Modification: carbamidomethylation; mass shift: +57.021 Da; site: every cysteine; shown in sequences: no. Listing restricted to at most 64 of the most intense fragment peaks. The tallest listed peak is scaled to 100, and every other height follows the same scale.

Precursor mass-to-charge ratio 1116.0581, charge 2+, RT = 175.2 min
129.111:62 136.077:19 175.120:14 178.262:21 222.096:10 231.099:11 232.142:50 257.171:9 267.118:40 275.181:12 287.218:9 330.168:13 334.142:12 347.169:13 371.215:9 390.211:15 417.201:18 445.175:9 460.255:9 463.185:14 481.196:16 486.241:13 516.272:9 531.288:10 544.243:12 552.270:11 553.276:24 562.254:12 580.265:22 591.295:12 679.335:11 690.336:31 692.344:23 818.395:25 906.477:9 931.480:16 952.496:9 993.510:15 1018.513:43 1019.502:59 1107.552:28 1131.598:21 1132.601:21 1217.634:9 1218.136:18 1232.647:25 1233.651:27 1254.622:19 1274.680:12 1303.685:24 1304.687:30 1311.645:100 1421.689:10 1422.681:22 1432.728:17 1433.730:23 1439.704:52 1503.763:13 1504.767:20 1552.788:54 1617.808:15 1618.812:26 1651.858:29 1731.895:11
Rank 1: YSTEVVLQGFNSTLTMLDGR (secure)
Mods: none | Elemental formula: C97H155N25O33S | Monoisotopic mass: 2230.0940 Da | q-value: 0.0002 | Source protein: Single-stranded DNA-binding protein (ssb, Q2K8E4) | Residues: 98-117 | Measured neutral mass: 2230.102 Da | Order not fixed by the main ion series: Y1-E4, T13-L14
Explained peaks:
129.111 62 ?
136.077 19 imm(Y)
175.120 14 y1
178.262 21 ?
222.096 10 ?
231.099 11 TE internal
232.142 50 y2
257.171 9 ?
267.118 40 ?
275.181 12 ?
287.218 9 ?
330.168 13 TEV internal
334.142 12 b3-18
347.169 13 y3
371.215 9 ?
390.211 15 ?
417.201 18 STEV internal
445.175 9 ?
460.255 9 y4
463.185 14 b4-18
481.196 16 b4
486.241 13 ?
516.272 9 ?
531.288 10 ?
544.243 12 ?
552.270 11 a5
553.276 24 ?
562.254 12 b5-18
580.265 22 b5
591.295 12 y5
679.335 11 b6
690.336 31 ?
692.344 23 y6
818.395 25 ?
906.477 9 y8
931.480 16 y17-18^2
952.496 9 ?
993.510 15 y9
1018.513 43 ?
1019.502 59 ?
1107.552 28 y10
1131.598 21 ?
1132.601 21 ?
1217.634 9 ?
1218.136 18 ?
1232.647 25 ?
1233.651 27 ?
1254.622 19 y11
1274.680 12 ?
1303.685 24 ?
1304.687 30 ?
1311.645 100 y12
1421.689 10 y13-18
1422.681 22 y13-17
1432.728 17 ?
1433.730 23 ?
1439.704 52 y13
1503.763 13 ?
1504.767 20 ?
1552.788 54 y14
1617.808 15 ?
1618.812 26 ?
1651.858 29 y15
1731.895 11 ?

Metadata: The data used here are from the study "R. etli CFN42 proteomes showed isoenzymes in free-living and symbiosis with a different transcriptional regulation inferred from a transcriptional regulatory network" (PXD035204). Material from Rhizobium etli CFN 42 was analysed. The sample: strain: CFN42; material: bacteroids from root nodules; setting: symbiosis with Phaseolus vulgaris; time: 18 days post-inoculation. Proteins were cut into peptides with trypsin. The instrument in this experiment was LTQ; ions were fragmented by HCD.